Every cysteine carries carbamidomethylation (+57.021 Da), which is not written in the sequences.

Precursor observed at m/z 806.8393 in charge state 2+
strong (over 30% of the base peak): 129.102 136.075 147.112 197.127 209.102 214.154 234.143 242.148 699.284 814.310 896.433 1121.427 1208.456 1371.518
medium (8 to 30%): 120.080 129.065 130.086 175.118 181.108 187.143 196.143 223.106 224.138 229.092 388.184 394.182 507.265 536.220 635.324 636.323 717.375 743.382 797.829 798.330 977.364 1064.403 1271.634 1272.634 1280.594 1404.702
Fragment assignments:
* 136.075 = imm. Y
* 175.118 = y1
* 214.154 = a2
* 224.138 = b2-H2O
* 242.148 = b2
* 388.184 = b3-NH3
* 536.220 = y4
* 699.284 = y5
* 797.829 = parent-H2O^2
* 798.330 = parent-H2O^2 isotope
* 814.310 = y6
* 977.364 = y7
* 1064.403 = y8
* 1121.427 = y9
* 1208.456 = y10
* 1371.518 = y11
Putative peptide: QLYSGSYDYSNCR (99%)
Modifications: only the fixed ones | Formula: C68H97N19O25S | Calculated mass: 1611.6624 Da | Explained intensity: 52% | Backbone bonds with an ion: 9 of 12 | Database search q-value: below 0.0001 | From protein: Supervillin d (svild, A0A671UP99) | Residues: 900-912 | Observed mass: 1611.664 Da | Order taken from the database: Q1-L2, S10-C12
Likely interfering peptide: HAGQLQFNPSEAVSK (2+, m/z 806.91): y1 147.112, b2 209.102, y2 234.143, b4 394.182, b5 507.265, b6 635.324, y7 717.375, b8 896.433, b12 1280.594, y13 1404.702

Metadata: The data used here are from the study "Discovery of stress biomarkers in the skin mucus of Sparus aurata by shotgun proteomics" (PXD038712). Sample origin: Sparus aurata. Recorded for this sample: material: skin mucus; treatment: hypoxia. Digestion was done with trypsin. Mass spectrometer used: Q Exactive.